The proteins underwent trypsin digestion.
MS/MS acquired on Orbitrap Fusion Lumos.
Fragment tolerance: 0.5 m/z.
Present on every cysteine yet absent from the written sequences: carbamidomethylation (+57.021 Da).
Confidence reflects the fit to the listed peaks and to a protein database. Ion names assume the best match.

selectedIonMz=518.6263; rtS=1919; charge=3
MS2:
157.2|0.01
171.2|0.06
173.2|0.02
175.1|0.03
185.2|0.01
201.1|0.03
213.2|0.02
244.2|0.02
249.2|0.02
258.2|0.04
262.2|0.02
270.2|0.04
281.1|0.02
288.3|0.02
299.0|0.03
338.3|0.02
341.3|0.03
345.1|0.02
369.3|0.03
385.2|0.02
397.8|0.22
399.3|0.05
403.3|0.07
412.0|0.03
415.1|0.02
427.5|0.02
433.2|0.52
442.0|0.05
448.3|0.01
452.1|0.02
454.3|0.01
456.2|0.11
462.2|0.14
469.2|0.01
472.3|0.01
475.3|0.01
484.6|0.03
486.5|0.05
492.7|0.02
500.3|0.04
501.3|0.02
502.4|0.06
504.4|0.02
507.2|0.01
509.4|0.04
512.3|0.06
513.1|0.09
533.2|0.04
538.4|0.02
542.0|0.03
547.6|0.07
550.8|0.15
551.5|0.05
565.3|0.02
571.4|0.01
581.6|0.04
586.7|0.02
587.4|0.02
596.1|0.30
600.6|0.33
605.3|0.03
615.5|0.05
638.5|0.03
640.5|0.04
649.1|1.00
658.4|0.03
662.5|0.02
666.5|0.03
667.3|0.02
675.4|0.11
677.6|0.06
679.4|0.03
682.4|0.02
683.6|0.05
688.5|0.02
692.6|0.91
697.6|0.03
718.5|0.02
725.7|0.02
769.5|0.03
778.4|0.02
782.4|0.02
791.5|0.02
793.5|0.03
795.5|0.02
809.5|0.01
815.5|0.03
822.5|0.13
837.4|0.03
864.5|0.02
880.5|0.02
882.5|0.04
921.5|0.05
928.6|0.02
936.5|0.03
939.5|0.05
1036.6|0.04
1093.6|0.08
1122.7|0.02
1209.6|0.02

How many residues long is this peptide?
14 residues.

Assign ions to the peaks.
175.1 (y1+); 403.3 (y3+); 502.4 (y4+); 615.5 (y5+); 815.5 (y7+); 486.5 (y8++); 550.8 (y9++); 600.6 (y10++); 649.1 (y11++); 433.2 (y11+++); 692.6 (y12++); 462.2 (y12+++); 171.2 (b2+); 258.2 (b3+); 939.5 (b9+); 456.2 (y12-H2O+++); 921.5 (b9-H2O+); 513.1 (p-H2O+++)

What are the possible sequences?
GLSPVERAELVVER (0.99)

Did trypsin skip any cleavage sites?
Count: 1. Location: after R7.

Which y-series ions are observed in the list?
y1, y3, y4, y5, y7, y8, y9, y10, y11 and y12.